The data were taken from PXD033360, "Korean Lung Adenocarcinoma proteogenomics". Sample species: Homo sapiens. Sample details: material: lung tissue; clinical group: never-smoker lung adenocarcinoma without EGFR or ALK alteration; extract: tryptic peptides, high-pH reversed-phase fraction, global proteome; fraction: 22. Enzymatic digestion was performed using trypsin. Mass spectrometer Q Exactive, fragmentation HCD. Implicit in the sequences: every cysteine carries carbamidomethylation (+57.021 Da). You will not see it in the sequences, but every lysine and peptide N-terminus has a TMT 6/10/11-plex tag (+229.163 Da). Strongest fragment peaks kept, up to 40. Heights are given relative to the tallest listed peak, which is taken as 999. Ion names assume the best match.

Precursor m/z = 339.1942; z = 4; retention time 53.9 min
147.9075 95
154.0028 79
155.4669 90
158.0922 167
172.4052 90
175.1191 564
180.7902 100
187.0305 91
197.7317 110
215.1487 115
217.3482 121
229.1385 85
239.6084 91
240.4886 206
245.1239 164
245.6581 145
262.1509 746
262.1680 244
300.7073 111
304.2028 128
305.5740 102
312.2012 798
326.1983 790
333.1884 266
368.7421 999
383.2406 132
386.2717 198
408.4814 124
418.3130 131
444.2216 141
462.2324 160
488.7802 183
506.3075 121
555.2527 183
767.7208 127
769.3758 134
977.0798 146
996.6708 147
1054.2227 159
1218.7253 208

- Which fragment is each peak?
  175.1191: y1; 262.1509: y2; 333.1884: y3; 462.2324: y4; 386.2717: b1; 262.1680: b2(2+); 326.1983: b3(2+); 158.0922: y1-NH3; 245.1239: y2-NH3; 444.2216: y4-H2O; 506.3075: b2-NH3

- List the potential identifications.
  RHQLQEASR
Est. probability: 99%
Runners-up: none close

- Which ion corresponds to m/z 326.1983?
  Assignment for m/z 326.1983: b3(2+), i.e. the first 3 residues (RHQ), charge 2+.

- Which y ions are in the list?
  y1, y2, y3 and y4.

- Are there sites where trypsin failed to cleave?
  Yes: after R1 (1 in all).

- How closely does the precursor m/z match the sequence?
  Calculation gives m/z 339.1942, hence an error of +0.1 ppm.